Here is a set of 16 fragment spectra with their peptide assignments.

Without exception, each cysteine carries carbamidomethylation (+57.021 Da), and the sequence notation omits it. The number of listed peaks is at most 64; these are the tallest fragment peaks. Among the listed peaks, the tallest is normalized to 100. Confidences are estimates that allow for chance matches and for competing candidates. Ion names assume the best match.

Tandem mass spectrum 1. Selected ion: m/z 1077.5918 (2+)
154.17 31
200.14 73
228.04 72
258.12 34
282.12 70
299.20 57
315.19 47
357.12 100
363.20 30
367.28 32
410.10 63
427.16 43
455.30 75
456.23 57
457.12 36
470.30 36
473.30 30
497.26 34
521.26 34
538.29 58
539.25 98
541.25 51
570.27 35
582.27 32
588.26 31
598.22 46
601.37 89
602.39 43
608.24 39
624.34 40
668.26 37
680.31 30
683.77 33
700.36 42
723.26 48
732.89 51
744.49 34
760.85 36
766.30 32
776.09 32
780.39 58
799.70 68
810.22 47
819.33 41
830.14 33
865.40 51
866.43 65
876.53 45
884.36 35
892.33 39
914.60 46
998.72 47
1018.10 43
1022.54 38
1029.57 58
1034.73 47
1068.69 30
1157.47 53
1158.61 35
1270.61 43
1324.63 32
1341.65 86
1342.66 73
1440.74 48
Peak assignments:
y5 601.37
y12 1341.65
y4-H2O 455.30
a2 200.14
y12 M+1 1342.66
b2 228.04
b9-H2O 866.43
b4-NH3 410.10
y9 1029.57
b3 299.20
y10 1157.47
y13 1440.74
y8 914.60
y5 M+1 602.39
y11 1270.61
b4 427.16
y6 700.36
y10 M+1 1158.61
b9 884.36
y4 473.30
precursor-H2O++ 1068.69
Putative peptide: QVAQESAVALQDLTVQQVVK
ID confidence: firm
Next best: -

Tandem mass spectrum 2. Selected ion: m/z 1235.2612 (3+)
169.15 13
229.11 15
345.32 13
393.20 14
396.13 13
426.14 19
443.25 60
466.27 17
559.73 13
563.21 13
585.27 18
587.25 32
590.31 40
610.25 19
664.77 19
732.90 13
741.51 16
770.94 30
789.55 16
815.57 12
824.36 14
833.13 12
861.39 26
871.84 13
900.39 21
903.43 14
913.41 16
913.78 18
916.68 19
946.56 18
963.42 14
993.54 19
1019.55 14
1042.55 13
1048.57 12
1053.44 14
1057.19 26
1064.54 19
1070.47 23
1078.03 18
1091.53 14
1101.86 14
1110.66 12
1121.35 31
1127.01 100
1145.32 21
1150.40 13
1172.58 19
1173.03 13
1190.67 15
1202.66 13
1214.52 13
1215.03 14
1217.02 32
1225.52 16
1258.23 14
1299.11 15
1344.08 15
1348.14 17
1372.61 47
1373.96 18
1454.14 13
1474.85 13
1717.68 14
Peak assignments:
y4 443.25
y5 590.31
b18++ 900.39
b10 1064.54
y4-NH3 426.14
y16 1717.68
b3 or y6++ 345.32
b21++ 1042.55
b23++ 1150.40
Putative peptide: TSRPTTASFDATTGLFSGTSPSELGTQANMVFPNGR
ID confidence: good
Next best: -

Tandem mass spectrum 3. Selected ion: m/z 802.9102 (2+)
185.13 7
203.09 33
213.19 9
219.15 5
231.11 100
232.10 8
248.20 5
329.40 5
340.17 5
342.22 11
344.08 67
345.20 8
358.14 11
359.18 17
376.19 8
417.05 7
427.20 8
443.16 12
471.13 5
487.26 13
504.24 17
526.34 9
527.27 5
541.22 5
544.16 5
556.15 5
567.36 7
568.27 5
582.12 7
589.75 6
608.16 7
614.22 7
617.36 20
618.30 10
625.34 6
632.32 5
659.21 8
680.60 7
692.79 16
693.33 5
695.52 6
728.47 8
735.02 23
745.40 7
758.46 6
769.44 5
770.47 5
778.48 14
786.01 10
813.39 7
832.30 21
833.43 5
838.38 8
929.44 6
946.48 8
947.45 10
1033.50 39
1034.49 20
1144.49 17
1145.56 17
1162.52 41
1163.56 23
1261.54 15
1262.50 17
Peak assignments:
b2 231.11
b3 344.08
y10 1162.52
y9 1033.50
a2 203.09
y10 M+1 1163.56
y7 or a8 832.30
y9 M+1 1034.49
y5 617.36
y10-H2O 1144.49
y3-NH3 359.18
y4 504.24
y11 1261.54
y4-NH3 487.26
b4 443.16
y3-H2O 358.14
y5 M+1 618.30
b2-H2O 213.19
b6 659.21
y8 946.48
y3 376.19
y6 745.40
y8-NH3 929.44
a5 544.16
y2 248.20
Putative peptide: TELVESNSQLQQTK
ID confidence: firm
Next best: -

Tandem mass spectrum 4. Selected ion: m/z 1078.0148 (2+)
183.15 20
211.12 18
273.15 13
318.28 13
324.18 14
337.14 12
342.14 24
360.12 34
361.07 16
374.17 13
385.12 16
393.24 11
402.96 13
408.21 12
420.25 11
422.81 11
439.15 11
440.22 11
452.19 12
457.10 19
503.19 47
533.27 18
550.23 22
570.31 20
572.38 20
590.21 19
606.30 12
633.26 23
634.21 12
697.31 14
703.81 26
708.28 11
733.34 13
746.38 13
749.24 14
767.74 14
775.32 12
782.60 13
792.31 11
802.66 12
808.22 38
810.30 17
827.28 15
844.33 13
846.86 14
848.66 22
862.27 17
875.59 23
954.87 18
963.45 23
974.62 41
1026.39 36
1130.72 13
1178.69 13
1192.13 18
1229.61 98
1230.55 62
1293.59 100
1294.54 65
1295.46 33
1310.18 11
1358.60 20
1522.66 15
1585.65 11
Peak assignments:
y12 1293.59
y12 M+1 1294.54
y9 1026.39
b4 360.12
b4-H2O 342.14
y5 550.23
b6 or y10++ 570.31
b5 457.10
y5-NH3 533.27
y7 810.30
b8 862.27
y6 697.31
b8-H2O 844.33
b7 733.34
b3 273.15
b5-NH3 440.22
b5-H2O 439.15
y7-H2O 792.31
y14 1585.65
Putative peptide: SGQSPIYEPGLSELM[+15.9949]QSSTK
ID confidence: firm
Next best: -

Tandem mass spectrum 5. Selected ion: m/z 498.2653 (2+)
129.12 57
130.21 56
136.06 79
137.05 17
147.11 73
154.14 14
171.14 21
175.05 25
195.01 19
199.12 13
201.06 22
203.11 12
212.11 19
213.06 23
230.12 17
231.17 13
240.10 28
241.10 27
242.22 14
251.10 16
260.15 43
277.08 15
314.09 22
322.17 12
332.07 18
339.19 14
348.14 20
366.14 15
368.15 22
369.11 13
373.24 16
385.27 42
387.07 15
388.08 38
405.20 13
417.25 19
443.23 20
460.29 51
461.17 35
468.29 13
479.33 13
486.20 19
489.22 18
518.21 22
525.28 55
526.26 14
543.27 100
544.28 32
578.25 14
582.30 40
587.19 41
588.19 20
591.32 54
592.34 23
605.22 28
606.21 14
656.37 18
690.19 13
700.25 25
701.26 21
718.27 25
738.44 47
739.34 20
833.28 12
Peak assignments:
y1 147.11
y1-H2O 129.12
y5 591.32
y4 460.29
y6 738.44
y2 260.15
b3-NH3 388.08
b2-H2O 240.10
b5-H2O 605.22
b6-H2O 718.27
y5 M+1 592.34
b4-H2O 518.21
y4-NH3 443.23
y6 M+1 739.34
precursor-H2O++ 489.22
a2 230.12
y3 373.24
b3-H2O 387.07
b3 405.20
Putative peptide: QEFMSLIK
ID confidence: firm
Next best: -

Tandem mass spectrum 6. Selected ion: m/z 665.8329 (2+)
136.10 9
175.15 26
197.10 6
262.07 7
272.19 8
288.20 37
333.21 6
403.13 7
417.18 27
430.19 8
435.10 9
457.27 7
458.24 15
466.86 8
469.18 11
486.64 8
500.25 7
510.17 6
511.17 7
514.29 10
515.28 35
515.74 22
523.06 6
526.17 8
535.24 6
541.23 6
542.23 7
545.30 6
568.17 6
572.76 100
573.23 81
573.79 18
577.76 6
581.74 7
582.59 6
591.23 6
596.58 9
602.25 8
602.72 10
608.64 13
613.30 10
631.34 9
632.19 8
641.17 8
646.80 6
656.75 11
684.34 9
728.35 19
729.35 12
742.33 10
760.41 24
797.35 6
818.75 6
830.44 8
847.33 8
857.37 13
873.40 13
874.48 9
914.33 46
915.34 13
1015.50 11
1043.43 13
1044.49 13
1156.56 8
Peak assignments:
y9++ 572.76
b8 914.33
y2 288.20
y3 417.18
y1 175.15
y6 760.41
y8++ 515.74
b4 458.24
y7 873.40
b9 1043.43
b8 M+1 915.34
precursor-H2O++ 656.75
y5-H2O 613.30
y4-H2O 514.29
y6-H2O 742.33
y5 631.34
y7 M+1 874.48
a4 430.19
b10 1156.56
Putative peptide: ADDRIEVDELR
ID confidence: firm
Next best: -

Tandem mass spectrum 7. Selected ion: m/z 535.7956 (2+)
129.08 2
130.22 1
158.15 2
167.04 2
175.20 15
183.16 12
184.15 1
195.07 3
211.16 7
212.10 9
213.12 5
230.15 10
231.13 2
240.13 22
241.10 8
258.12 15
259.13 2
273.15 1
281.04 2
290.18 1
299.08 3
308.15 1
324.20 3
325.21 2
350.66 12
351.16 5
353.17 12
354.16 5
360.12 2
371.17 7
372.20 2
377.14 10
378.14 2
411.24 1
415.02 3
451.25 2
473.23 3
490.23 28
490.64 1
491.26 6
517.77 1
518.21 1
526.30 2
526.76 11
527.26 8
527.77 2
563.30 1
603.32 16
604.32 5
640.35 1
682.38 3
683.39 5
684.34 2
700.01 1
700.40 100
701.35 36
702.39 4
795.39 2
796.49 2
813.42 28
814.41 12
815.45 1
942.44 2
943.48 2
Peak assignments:
y6 700.40
y6 M+1 701.35
y7 813.42
y4 490.23
b2-H2O 240.13
y5 603.32
y1 175.20
b2 258.12
y7 M+1 814.41
y6++ 350.66
b3-H2O 353.17
precursor-H2O++ 526.76
y3 377.14
a2 230.15
b3 371.17
y6-NH3 683.39
y5 M+1 604.32
y6-H2O 682.38
y4-NH3 473.23
y8 942.44
y3-NH3 360.12
b3 M+1 372.20
y8 M+1 943.48
y3 M+1 378.14
y6-NH3 M+1 684.34
Putative peptide: QELPILSDR
ID confidence: firm
Next best: -

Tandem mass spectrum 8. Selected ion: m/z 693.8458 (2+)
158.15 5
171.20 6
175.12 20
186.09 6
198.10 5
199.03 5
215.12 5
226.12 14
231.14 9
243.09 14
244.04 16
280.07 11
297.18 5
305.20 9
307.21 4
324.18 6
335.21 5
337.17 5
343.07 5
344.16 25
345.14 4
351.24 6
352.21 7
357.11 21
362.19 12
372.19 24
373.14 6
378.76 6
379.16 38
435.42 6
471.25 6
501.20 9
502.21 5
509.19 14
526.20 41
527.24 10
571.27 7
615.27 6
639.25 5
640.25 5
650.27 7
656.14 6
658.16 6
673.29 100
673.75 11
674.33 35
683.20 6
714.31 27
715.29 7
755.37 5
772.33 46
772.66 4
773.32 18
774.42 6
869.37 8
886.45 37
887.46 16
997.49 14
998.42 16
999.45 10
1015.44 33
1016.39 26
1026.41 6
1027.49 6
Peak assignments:
y5 673.29
y6 772.33
y4 526.20
y3 379.16
y7 886.45
y8 1015.44
b6 714.31
y8 M+1 1016.39
a3 344.16
b3 372.19
y1 175.12
y8-NH3 998.42
y7 M+1 887.46
y4-NH3 509.19
y8-H2O 997.49
y3-NH3 362.19
y4 M+1 527.24
y8-NH3 M+1 999.45
a2 231.14
b4 501.20
y2-NH3 305.20
y7-NH3 869.37
b6 M+1 715.29
b5 615.27
b3 M+1 373.14
y5++ 337.17
y6-NH3 755.37
y1-NH3 158.15
Putative peptide: [-17.0265]-QFIENVFFGFR
ID confidence: firm
Next best: -

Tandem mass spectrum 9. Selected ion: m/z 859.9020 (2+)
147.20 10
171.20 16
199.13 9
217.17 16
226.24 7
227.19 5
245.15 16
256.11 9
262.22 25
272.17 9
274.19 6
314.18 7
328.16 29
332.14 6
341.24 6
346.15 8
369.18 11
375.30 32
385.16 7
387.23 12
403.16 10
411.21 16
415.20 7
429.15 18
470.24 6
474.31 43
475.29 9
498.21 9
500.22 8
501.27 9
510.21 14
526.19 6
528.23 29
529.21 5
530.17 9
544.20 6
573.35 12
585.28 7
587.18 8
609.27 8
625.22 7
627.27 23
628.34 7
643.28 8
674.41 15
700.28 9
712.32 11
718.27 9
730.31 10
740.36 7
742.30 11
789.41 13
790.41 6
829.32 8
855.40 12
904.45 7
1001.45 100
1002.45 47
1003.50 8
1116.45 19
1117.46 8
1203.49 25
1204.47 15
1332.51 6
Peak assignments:
y9 1001.45
y9 M+1 1002.45
y4 474.31
y3 375.30
y2 262.22
y11 1203.49
y10 1116.45
y2-NH3 245.15
b2 171.20
y11 M+1 1204.47
y6 674.41
y7 789.41
b4 387.23
y5 573.35
b4-H2O 369.18
y1 147.20
b7 718.27
b3 272.17
b5-H2O 498.21
b7-H2O 700.28
y4 M+1 475.29
y9++ 501.27
y10 M+1 1117.46
y8 904.45
b6-H2O 585.28
y12 1332.51
y7 M+1 790.41
Putative peptide: LGTDESDPDDTVVLDK
ID confidence: firm
Next best: -

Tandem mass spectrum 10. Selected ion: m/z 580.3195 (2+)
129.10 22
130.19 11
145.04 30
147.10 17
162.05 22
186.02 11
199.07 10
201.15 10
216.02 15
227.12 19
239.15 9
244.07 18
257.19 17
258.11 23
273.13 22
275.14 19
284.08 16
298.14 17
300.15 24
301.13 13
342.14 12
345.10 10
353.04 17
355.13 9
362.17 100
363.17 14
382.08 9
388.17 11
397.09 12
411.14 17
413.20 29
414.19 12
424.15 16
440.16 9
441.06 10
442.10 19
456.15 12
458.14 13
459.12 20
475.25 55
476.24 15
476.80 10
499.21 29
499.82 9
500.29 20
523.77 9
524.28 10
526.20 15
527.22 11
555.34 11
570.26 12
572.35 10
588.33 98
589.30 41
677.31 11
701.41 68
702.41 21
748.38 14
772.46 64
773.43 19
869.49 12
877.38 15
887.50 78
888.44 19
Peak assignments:
y3 362.17
y5 588.33
y8 887.50
y6 701.41
y7 772.46
y4 475.25
y5 M+1 589.30
b2 145.04
y2-NH3 258.11
y1-H2O 129.10
b3 273.13
y6 M+1 702.41
b5 459.12
y8 M+1 888.44
y7 M+1 773.43
b5-NH3 442.10
y2 275.14
y1 147.10
y4 M+1 476.24
y3 M+1 363.17
y8-H2O 869.49
b4 388.17
y3-NH3 345.10
Putative peptide: SGQDAILLSQK
ID confidence: firm
Next best: -

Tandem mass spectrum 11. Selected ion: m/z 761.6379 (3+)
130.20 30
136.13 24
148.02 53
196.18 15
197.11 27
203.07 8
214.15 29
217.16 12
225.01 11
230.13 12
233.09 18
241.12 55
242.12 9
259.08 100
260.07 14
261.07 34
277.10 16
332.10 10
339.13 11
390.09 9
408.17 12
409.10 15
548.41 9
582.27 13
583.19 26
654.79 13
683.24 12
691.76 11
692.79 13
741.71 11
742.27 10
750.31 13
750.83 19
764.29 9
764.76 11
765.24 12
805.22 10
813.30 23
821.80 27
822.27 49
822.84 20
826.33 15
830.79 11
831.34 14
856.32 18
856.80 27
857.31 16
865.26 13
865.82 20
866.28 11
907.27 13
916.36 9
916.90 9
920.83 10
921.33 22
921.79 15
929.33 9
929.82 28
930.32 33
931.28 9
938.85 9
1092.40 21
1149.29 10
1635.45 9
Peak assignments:
y2-H2O 259.08
y1 148.02
a2 214.15
b5-NH3 or b15+++ 583.19
Imm-Y 136.13
y2 277.10
b7-NH3 826.33
b5-H2O 582.27
y15++ 907.27
y3 408.17
b14++ 830.79
b3-H2O 339.13
b12++ 691.76
y3-H2O 390.09
b16++ 938.85
b16-H2O++ 929.33
Putative peptide: QIDNEKDHETNGYDSEMEE
ID confidence: good
Next best: -

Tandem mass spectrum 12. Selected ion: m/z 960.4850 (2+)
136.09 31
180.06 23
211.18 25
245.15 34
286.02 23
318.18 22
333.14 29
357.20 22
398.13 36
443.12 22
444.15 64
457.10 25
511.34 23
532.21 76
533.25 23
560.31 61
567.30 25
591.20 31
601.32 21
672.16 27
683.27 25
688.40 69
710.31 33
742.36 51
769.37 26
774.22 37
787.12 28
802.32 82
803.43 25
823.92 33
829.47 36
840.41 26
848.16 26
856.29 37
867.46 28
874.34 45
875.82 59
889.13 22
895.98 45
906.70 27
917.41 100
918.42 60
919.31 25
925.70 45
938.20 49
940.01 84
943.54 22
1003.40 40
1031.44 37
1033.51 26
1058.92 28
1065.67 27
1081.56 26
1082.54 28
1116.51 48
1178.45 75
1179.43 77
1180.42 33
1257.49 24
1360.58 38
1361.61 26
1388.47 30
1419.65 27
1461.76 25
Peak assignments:
b7 917.41
b6 802.32
y5 532.21
b9 1178.45
y4-NH3 444.15
b7 M+1 918.42
y7 742.36
y9 1003.40
y8 856.29
b11 1388.47
y3 333.14
b6 M+1 803.43
b10-H2O 1257.49
b2-H2O 286.02
y5 M+1 533.25
y4-H2O 443.12
Putative peptide: FREQIQDFNPIAQGEK
ID confidence: good
Next best: -

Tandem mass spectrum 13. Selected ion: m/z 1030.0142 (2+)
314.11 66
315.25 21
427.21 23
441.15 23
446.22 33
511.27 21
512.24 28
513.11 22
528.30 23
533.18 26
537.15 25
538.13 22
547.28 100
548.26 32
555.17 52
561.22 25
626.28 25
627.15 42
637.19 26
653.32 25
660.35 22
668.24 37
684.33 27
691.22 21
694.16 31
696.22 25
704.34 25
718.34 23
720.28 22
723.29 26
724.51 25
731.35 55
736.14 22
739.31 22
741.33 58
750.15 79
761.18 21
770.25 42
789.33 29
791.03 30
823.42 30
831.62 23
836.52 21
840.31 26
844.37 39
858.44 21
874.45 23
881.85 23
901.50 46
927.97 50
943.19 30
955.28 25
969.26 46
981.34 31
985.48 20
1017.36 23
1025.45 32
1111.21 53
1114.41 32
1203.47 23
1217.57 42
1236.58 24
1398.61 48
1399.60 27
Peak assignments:
b14++ 750.15
y11 1217.57
y4 446.22
y15++ 823.42
y7 789.33
y5 561.22
y9 1017.36
Putative peptide: VKGEGEEITVEVLDDSPSR
ID confidence: good
Next best: -

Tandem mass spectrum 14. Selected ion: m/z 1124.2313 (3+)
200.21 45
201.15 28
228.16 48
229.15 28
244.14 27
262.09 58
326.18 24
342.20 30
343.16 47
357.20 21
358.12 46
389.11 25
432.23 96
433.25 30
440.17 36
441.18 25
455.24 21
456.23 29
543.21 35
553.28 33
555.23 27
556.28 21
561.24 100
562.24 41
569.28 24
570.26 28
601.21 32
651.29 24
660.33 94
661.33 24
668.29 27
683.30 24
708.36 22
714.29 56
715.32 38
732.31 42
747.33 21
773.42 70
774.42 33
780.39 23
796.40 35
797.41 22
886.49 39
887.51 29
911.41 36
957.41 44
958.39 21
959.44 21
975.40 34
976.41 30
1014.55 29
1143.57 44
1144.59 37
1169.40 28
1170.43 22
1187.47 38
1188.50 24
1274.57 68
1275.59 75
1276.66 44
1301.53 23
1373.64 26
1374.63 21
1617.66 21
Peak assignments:
y5 561.24
y4 432.23
y6 660.33
y7 773.42
y11 1274.57
y2 262.09
b6-H2O 714.29
b3-H2O or y3-NH3 358.12
b8-H2O 957.41
y10 1143.57
b6 732.31
y5 M+1 562.24
y8 886.49
b10 1187.47
y10 M+1 1144.59
b8 975.40
y7 M+1 774.42
b5-H2O 601.21
y4 M+1 433.25
y9 1014.55
b10-H2O 1169.40
y2-H2O 244.14
y12 1373.64
y6 M+1 661.33
b10 M+1 1188.50
b11++ 651.29
y3-H2O 357.20
y12 M+1 1374.63
Putative peptide: EVM[+15.9949]ENLKDPDININIDQVMEQLLVEGIDK
ID confidence: firm
Next best: -

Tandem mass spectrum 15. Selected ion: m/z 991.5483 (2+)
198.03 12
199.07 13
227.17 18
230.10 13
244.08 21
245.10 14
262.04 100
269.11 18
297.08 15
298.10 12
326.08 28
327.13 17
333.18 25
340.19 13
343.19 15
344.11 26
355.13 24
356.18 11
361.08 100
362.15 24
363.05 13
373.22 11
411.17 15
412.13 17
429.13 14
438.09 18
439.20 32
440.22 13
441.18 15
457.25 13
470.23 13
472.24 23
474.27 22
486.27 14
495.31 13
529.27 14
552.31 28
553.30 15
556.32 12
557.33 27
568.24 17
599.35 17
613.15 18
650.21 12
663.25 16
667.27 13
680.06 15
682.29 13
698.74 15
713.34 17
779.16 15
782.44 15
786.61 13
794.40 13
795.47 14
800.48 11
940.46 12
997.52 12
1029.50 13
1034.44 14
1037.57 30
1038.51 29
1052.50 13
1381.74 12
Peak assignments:
b2 262.04
b3 361.08
y9 1037.57
b3-NH3 344.11
a3 333.18
y3-H2O 355.13
b3 M+1 362.15
b4 474.27
y2 or b2-H2O 244.08
y5 599.35
b3-H2O 343.19
y4 486.27
b4-NH3 457.25
y8 940.46
y3 373.22
Putative peptide: M[+15.9949]NVIQTEIPEVLLIEPK
ID confidence: firm
Next best: -

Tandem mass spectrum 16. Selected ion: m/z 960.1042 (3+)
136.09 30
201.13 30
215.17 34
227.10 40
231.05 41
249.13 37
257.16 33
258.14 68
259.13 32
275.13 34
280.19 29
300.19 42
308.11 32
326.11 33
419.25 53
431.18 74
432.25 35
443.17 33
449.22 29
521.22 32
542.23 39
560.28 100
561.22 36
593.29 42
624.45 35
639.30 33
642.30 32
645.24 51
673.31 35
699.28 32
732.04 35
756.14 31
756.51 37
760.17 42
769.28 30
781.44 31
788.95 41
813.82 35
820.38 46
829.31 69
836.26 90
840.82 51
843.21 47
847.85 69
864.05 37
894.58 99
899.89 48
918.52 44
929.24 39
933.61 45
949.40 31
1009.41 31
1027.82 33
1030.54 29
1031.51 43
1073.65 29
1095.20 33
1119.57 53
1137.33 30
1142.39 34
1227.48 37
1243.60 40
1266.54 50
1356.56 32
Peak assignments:
y5 560.28
y4 or b4 431.18
y7 820.38
b2 231.05
y5 M+1 561.22
y6 673.31
y2 275.13
b3-H2O 326.11
y2-H2O 257.16
y20++ 1137.33
y14++ 769.28
Putative peptide: ETLSSSDEDEFTSGQFGLQM[+15.9949]IEGVQK
ID confidence: good
Next best: -

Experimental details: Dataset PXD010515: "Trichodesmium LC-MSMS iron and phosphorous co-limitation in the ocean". The sample under study is from Trichodesmium erythraeum IMS101. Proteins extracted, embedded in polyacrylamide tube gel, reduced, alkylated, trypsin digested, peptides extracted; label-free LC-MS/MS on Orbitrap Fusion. The proteins underwent trypsin digestion. Instrument = Orbitrap Fusion. Fragment tolerance: 0.5 m/z.